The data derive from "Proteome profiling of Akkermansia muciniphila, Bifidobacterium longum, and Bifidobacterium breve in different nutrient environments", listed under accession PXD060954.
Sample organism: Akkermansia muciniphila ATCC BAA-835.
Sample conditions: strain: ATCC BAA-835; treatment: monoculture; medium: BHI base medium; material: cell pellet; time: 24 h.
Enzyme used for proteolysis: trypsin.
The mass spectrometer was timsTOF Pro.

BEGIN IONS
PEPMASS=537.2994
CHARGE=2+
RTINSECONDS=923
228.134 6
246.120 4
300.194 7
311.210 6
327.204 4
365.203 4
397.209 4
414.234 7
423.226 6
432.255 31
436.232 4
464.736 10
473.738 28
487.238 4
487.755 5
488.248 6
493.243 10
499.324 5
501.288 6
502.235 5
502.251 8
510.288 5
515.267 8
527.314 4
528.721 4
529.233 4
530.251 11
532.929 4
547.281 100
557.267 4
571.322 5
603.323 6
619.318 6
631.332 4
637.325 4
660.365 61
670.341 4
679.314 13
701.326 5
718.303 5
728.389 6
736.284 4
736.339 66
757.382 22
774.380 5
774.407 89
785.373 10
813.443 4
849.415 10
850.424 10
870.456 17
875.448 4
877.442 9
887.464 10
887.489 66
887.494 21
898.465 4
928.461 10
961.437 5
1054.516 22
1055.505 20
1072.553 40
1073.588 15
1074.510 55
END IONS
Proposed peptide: SVLNLN[+0.9840]GVTR
P(correct): 99%
Also possible: none
Molecular formula: C45H80N14O16 | Explained intensity: 40% | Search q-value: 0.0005 | Protein's organism: Akkermansia muciniphila | Residues the ladder does not order: S1-V2, G7-R10
Labelled peaks:
547.281	y5
774.407	y7
660.365	y6
432.255	y4
757.382	y7-NH3
887.494	y8
1073.588	p
530.251	y5-NH3
414.234	b4
300.194	b3
499.324	a5
510.288	b5-NH3
327.204	internal VLN
397.209	b4-NH3
527.314	b5